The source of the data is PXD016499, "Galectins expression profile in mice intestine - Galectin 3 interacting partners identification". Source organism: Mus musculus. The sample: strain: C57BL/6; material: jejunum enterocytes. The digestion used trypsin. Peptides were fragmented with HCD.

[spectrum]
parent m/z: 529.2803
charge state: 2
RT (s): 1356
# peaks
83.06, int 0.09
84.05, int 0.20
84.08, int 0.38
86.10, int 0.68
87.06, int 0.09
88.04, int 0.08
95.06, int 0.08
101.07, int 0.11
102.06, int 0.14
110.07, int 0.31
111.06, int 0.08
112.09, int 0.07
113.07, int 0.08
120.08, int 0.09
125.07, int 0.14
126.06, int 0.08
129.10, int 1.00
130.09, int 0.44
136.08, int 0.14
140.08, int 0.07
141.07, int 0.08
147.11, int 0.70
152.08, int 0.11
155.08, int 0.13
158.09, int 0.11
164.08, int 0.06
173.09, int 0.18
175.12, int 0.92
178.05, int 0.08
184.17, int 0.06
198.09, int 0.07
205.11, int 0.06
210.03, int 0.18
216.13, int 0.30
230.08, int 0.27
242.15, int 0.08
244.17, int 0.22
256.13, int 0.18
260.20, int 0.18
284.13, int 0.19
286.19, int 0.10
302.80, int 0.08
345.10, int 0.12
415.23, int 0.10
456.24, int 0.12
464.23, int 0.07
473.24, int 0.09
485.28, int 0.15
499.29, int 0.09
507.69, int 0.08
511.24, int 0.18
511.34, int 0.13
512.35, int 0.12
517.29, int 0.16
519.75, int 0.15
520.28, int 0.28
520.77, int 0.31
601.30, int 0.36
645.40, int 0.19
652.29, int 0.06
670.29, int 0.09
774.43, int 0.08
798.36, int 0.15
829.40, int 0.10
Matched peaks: 84.05 (immonium E-H2O) | 84.08 (immonium K-NH3) | 86.10 (immonium L/I) | 101.07 (immonium Q) | 102.06 (immonium E) | 129.10 (y1-H2O) | 130.09 (y1-NH3) | 147.11 (y1) | 155.08 (b1) | 256.13 (a2) | 260.20 (y2) | 284.13 (b2) | 499.29 (y4-H2O) | 517.29 (y4) | 520.28 (parent-H2O++) | 520.77 (parent-NH3++) | 645.40 (y5) | 652.29 (b5-H2O) | 670.29 (b5) | 774.43 (y6) | 798.36 (b6)
Sequences that fit:
* [Delta:H(2)C(2)]-QEEKEQIK (prob. 90%)
PTMs: an acetaldehyde adduct on the N-terminus
Mass error: +0.9 ppm
Backbone bonds with an ion: 7 of 7
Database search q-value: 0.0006
Residues the ladder does not order: none